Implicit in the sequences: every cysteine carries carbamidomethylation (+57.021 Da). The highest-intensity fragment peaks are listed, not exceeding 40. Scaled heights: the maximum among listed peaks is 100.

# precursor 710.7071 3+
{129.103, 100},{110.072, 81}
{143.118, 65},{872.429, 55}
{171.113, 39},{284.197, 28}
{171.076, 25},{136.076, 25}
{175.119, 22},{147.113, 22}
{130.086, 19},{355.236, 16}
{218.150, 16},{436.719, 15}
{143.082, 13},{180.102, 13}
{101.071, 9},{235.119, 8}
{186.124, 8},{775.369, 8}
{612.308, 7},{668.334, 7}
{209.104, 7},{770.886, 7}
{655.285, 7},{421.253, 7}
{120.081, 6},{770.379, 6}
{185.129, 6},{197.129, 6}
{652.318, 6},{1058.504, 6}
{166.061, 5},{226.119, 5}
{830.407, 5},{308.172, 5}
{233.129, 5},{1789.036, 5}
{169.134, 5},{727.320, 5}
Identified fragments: 129.103 [y1-H2O+], 110.072 [imm. H], 143.118 [a2+], 872.429 [y7+], 171.113 [b2+], 284.197 [b3+], 136.076 [imm. Y], 147.113 [y1+], 130.086 [y1-NH3+], 355.236 [b4+], 218.150 [y2+], 436.719 [y7++], 143.082 [AA internal], 101.071 [imm. Q], 235.119 [HP internal], 775.369 [y6+], 612.308 [y5+], 209.104 [HA internal], 770.886 [y14++ isotope], 655.285 [PYEQH internal], 421.253 [LAVH internal], 770.379 [y14++], 185.129 [LA internal], 226.119 [QP internal], 830.407 [y15-NH3++], 308.172 [AVH internal]
Sequences that fit:
1. AVLAVHPDKAAGQPYEQHAK | 90%
Modifications: none
Molecular formula: C95H148N28O28
Monoisotopic mass: 2129.1018 Da
Error: -1.1 ppm
Share of listed intensity explained: 82%
Species: Homo sapiens
Order not shown by the fragments: A1-V2, V5-H6, P7-Q13, E16-H18

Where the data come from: The material is from Homo sapiens. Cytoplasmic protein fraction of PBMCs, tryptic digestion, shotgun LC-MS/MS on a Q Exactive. Proteolysis: trypsin. Fragmentation used: HCD.